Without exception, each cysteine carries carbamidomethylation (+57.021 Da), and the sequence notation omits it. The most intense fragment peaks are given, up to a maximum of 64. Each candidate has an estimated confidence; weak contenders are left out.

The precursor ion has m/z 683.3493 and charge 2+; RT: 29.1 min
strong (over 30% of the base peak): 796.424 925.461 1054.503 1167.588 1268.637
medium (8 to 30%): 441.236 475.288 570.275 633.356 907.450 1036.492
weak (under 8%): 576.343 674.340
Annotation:
mz,ion
441.236,b4
475.288,y4
570.275,b5
633.356,y6
674.340,prec-H2O^2+
796.424,y7
907.450,y8-H2O
925.461,y8
1036.492,y9-H2O
1054.503,y9
1167.588,y10
1268.637,y11
Candidates, best first:
* PTLEEYGTNLTK	99%
Error: +1.2 ppm
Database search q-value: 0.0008
Neutral mass: 1364.684 Da
Termini: one end was not made by the enzyme

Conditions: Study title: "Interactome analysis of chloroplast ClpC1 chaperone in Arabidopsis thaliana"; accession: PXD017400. The biological source of the sample is Arabidopsis thaliana. The enzyme used for digestion was trypsin. Analysis was carried out on Q Exactive.